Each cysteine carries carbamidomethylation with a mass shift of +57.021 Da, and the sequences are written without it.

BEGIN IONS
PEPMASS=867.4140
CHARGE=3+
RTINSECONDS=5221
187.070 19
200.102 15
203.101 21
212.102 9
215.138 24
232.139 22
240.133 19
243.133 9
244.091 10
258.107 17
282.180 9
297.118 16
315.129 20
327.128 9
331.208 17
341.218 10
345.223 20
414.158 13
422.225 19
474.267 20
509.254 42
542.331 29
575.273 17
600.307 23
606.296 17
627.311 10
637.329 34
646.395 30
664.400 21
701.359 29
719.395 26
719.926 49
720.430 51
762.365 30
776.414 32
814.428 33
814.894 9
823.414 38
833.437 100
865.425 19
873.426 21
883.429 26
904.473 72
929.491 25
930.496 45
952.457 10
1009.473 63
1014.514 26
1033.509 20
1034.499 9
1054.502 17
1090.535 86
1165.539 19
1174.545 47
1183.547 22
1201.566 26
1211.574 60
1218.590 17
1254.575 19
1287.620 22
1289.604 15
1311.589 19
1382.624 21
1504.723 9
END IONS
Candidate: ELENHFLGGGEAGAQGEAGGPLSSTSK [0.99]
Monoisotopic mass: 2599.2150 Da
Precursor mass error: +2.0 ppm
Share of listed intensity explained: 44%
Bonds covered: 15 of 26
Species: Mus musculus
Measured neutral mass: 2599.220 Da
Annotation: [(833.437, "y9"), (1090.535, "y12"), (904.473, "y10"), (509.254, "y5"), (776.414, "y8"), (883.429, "b7"), (1201.566, "y13-NH3"), (719.395, "y7"), (215.138, "a2"), (1183.547, "b11"), (203.101, "y4-NH3++"), (1382.624, "b14"), (1033.509, "y11"), (315.129, "internal-QGE"), (865.425, "b7-H2O"), (1311.589, "b13"), (1254.575, "b12"), (1165.539, "b11-H2O"), (422.225, "y4"), (1218.590, "y13"), (258.107, "internal-GEA"), (1054.502, "b10"), (297.118, "internal-QGE-H2O"), (200.102, "internal-AGA"), (244.091, "internal-GGE"), (212.102, "internal-GGP"), (243.133, "b2")]

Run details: The sample originates from Mus musculus. The sample: genotype: wild type. Digested with trypsin. Instrument: Q Exactive Plus, HCD.